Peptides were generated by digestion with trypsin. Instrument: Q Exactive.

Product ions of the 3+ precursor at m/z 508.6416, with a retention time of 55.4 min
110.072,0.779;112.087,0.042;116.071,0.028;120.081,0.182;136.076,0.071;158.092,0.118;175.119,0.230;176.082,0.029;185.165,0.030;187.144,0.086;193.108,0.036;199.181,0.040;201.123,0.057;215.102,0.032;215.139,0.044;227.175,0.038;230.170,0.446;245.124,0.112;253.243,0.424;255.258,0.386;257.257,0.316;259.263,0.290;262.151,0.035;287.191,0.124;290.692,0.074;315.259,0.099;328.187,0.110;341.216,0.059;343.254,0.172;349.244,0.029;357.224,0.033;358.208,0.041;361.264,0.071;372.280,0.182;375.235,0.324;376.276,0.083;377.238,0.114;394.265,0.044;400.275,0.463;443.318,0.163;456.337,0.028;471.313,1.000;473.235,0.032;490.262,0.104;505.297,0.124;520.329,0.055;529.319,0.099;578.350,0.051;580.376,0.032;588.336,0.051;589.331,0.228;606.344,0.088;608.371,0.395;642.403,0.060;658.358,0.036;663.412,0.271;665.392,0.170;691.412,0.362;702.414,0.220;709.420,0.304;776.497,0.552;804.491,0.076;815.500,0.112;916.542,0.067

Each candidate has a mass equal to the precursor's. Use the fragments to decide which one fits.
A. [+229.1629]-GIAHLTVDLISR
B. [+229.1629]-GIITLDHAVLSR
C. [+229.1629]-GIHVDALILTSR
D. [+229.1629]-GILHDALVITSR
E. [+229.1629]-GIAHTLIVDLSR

E.

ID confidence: almost certain, 99%
Interpreted peaks: {"175.119": "y1", "262.151": "y2", "375.235": "y3", "490.262": "y4", "589.331": "y5", "702.414": "y6", "815.500": "y7", "916.542": "y8", "287.191": "b1", "400.275": "b2", "471.313": "b3", "608.371": "b4", "709.420": "b5", "158.092": "y1-17", "245.124": "y2-17", "357.224": "y3-18", "358.208": "y3-17", "473.235": "y4-17", "691.412": "b5-18", "804.491": "b6-18", "372.280": "a2", "443.318": "a3", "580.376": "a4", "187.144": "internal-TL-28", "199.181": "internal-LI-28", "201.123": "internal-LS", "215.102": "internal-VD", "215.139": "internal-TL", "227.175": "internal-LI", "328.187": "internal-IVD", "110.072": "imm. H", "112.087": "imm. R-17", "230.170": "whole tag"}